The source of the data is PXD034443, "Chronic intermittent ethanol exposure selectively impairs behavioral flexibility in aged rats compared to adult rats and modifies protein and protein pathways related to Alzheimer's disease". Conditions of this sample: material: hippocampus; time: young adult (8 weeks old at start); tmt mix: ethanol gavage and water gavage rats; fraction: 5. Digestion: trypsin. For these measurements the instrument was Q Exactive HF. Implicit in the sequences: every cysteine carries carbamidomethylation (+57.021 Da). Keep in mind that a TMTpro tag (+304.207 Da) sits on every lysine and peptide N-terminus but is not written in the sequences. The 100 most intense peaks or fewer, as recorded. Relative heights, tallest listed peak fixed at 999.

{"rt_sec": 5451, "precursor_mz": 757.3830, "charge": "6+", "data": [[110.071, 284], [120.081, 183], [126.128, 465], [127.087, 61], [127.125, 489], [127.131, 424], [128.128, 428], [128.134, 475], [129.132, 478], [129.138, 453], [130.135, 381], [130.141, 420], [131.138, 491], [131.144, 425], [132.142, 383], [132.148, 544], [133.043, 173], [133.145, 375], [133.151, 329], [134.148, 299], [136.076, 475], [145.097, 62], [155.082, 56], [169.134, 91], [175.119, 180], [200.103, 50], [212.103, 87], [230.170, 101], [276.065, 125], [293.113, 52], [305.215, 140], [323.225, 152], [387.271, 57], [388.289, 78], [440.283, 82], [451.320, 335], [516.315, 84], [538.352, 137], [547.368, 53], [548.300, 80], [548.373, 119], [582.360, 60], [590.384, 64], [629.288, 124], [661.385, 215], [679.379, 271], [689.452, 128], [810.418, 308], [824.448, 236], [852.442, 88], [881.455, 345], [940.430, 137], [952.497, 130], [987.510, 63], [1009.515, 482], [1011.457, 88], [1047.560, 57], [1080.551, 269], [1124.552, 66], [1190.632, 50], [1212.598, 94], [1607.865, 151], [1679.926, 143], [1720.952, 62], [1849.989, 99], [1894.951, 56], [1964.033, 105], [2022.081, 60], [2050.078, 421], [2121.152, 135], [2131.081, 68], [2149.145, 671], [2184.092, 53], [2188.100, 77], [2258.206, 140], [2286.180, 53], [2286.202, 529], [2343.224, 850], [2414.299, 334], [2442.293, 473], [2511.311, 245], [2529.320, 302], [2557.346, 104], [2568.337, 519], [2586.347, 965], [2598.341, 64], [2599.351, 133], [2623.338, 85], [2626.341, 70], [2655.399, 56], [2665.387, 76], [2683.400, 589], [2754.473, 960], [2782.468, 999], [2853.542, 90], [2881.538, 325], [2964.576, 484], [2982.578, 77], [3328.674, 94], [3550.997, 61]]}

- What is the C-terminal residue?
  It is arginine (R).

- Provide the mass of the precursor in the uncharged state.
  4538.254 Da, where the mass equals 6 times (m/z − 1.00728).

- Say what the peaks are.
  175.119	y1 +R
387.271	y3 +LV
516.315	y4 +E
679.379	y5 +Y
810.418	y6 +M
881.455	y7 +A
952.497	y8 +A
1009.515	y9 +G
1080.551	y10 +A
2050.078	b12
2149.145	b13 +V
2286.202	b14 +H
2343.224	b15 +G
2442.293	b16 +V
2529.320	b17 +S
2586.347	b18 +G
2683.400	b19 +P
2782.468	b20 +V
2881.538	b21 +V
2982.578	b22 +T
3328.674	b25 +ACD
2511.311	b17-H2O
2568.337	b18-H2O
2665.387	b19-H2O
2964.576	b22-H2O
2022.081	a12
2121.152	a13
2258.206	a14
2414.299	a16
2655.399	a19
2754.473	a20
2853.542	a21
127.087	int(GP-CO)
155.082	int(GP)
200.103	int(AGA)
276.065	int(CD)
293.113	int(YE)
110.071	immonium H
120.081	immonium F
133.043	immonium C(cam)
136.076	immonium Y
305.215	whole tag
126.128	reporter
127.125	reporter
127.131	reporter
128.128	reporter
128.134	reporter
129.132	reporter
129.138	reporter
130.135	reporter
130.141	reporter
131.138	reporter
131.144	reporter
132.142	reporter
132.148	reporter
133.145	reporter
133.151	reporter
134.148	reporter

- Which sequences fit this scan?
  IRDEDKESTFGYVHGVSGPVVTACDMAGAAMYELVR
How sure: 99%